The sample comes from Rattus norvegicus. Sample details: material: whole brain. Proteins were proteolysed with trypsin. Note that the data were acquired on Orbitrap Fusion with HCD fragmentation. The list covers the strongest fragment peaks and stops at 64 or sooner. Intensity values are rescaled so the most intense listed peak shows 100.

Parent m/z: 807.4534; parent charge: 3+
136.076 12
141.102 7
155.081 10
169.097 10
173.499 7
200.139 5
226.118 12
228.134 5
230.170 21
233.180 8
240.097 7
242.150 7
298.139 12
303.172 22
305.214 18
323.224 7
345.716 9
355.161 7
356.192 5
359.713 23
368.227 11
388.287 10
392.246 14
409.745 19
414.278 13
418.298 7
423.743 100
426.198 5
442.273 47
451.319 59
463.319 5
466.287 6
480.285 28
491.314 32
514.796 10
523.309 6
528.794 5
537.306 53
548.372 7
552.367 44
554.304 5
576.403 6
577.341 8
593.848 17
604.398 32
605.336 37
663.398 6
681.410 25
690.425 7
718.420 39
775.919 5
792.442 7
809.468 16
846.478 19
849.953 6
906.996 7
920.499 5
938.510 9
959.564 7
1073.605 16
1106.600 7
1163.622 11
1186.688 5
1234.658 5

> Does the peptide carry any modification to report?
Yes. Present: a TMTpro tag on the N-terminus and a TMTpro tag on K16.

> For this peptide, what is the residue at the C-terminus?
Residue: lysine (K).

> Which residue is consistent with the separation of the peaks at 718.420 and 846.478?
The spacing comes out at 128.058. That corresponds to glutamine (Q), residue mass 128.059.

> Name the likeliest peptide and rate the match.
1) (tmtpro)-HYLQLNLAGPAEQETK(tmtpro) - 99%

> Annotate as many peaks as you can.
b4 2+ (423.743), y1 (451.319), b6 2+ (537.306), b1 (442.273), y2 (552.367), b3 (718.420), b2 (605.336), b5 2+ (480.285), y3 (681.410), b3 2+ (359.713), b2 2+ (303.172), b4 (846.478), tag ion (305.214), b7 2+ (593.848), y4 (809.468), b6 (1073.605), a1 (414.278), int PAE (298.139), Y immonium (136.076), int AGP (226.118), y8 (1163.622), int PA (169.097), int GP (155.081), y5 (938.510), a2 (577.341), int PA-CO (141.102), y4-NH3 (792.442), y7 (1106.600), int GPAE (355.161), int LQ (242.150), b5 (959.564), a3 (690.425), y3-H2O (663.398), b7 (1186.688), int LN (228.134), int QLN (356.192), int PAEQ (426.198), y9 (1234.658), b6-NH3 2+ (528.794), y5-H2O (920.499), int LN-CO (200.139)

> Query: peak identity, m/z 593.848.
The ion at m/z 593.848 is b7 2+, corresponding to the first 7 residues (HYLQLNL), charge 2+.